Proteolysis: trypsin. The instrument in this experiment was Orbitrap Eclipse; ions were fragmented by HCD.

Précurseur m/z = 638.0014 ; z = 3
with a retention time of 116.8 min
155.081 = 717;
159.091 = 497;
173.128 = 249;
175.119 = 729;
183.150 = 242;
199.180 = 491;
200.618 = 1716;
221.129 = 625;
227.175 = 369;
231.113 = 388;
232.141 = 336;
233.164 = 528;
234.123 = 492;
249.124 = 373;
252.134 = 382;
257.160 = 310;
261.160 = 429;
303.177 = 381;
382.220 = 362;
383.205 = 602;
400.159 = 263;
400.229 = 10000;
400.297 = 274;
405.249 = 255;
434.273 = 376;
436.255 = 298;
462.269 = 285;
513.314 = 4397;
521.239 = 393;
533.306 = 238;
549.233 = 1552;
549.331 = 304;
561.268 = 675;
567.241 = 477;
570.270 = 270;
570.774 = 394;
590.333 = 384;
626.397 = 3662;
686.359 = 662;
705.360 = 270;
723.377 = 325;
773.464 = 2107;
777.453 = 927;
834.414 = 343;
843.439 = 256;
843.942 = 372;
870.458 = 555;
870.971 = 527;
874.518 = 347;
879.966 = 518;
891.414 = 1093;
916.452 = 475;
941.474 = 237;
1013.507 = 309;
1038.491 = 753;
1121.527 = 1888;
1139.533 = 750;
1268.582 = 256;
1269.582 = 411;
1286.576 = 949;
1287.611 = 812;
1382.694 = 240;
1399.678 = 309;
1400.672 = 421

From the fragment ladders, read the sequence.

Precursor (3+) at m/z 638.0014: neutral mass 1910.982 Da.

The y series is read from the C-terminus and starts from water plus a proton (19.018):
y1 175.119: +156.101 = R
y2 232.141: +57.022 = G
y3 303.177: +71.036 = A
y4 400.229: +97.052 = P
y5 513.314: +113.085 = L/I
y6 626.397: +113.083 = L/I
y7 773.464: +147.067 = F
y8 874.518: +101.054 = T
Remaining mass between the last y ion and MH+: 1037.47 = a stretch that the mass alone does not identify

b series, read from the N-terminus, starting from a proton (1.007):
b2 155.081: +154.074 = a gap that fits G + P (order open)
b3 252.134: +97.053 = P
b5 462.269: +210.135 = a gap that fits L/I + P (order open)
b6 590.333: +128.064 = Q
b7 705.360: +115.027 = D
b9 891.414: +186.054 = a gap that fits A + D, or E + G (order open)
b10 1038.491: +147.077 = F
b11 1139.533: +101.042 = T
b13 1399.678: +260.145 = a gap that fits F + L/I (order open)

Result: {154.074}P{210.135}QD{186.054}FTFLLPAGR, incomplete where a mass is shown. Read L as L or I.

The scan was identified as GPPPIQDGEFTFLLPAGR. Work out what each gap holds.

The gap of 154.074 is GP, calculated 154.074.
The gap of 210.135 is PI, calculated 210.137.
The gap of 186.054 is GE, calculated 186.064.
Calculated mass 1910.989 Da; observed 1910.982 Da.

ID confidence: confident, 99%
Ions assigned: 155.08 b2, 175.12 y1, 199.18 int LL-CO, 200.62 y4 2+, 221.13 int FT-CO, 227.18 int LL, 231.11 int FT-H2O, 232.14 y2, 233.16 int FL-CO, 234.12 b3-H2O, 249.12 int FT, 252.13 b3, 257.16 y5 2+, 261.16 int FL, 303.18 y3, 382.22 y4-H2O, 383.21 y4-NH3, 400.23 y4, 405.25 int PPPI, 434.27 a5, 436.26 int PPIQ, 462.27 b5, 513.31 y5, 533.31 int PPPIQ, 590.33 b6, 626.40 y6, 705.36 b7, 773.46 y7, 870.46 y16-H2O 2+, 874.52 y8, 891.41 b9, 1038.49 b10, 1121.53 b11-H2O, 1139.53 b11, 1268.58 b12-H2O, 1269.58 b12-NH3, 1399.68 b13, 1400.67 b13 M+1